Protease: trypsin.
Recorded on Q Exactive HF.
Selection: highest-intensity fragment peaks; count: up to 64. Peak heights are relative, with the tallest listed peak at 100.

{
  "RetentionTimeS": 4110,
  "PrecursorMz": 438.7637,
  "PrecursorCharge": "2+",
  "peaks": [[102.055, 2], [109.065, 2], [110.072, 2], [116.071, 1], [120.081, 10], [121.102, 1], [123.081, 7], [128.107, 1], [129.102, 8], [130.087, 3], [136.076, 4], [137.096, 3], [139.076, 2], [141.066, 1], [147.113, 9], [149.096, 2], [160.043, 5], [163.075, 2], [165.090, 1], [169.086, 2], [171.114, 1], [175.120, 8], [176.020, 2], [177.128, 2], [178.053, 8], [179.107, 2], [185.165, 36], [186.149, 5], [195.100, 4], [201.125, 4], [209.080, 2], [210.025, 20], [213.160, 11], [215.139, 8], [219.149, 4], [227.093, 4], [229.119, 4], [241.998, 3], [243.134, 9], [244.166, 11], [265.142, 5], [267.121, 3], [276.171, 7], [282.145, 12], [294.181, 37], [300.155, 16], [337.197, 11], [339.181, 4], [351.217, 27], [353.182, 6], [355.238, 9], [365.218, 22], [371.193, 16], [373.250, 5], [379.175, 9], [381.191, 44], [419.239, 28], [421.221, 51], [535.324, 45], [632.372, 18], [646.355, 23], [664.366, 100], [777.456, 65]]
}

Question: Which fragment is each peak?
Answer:
- 147.113: y1 +K
- 294.181: y2 +F
- 365.218: y3 +A
- 535.324: y5 +VA
- 664.366: y6 +E
- 777.456: y7 +L
- 213.160: b2 +VL
- 129.102: y1-H2O
- 130.087: y1-NH3
- 276.171: y2-H2O
- 646.355: y6-H2O
- 185.165: a2
- 171.114: int(VA)
- 201.125: int(EV-CO)
- 215.139: int(LE-CO)
- 229.119: int(EV)
- 243.134: int(LE)
- 282.145: int(EVA-H2O)
- 300.155: int(EVA)
- 371.193: int(EVAA)
- 102.055: Imm-E
- 120.081: Imm-F

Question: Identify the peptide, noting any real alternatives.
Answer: VLEVAAFK (99%)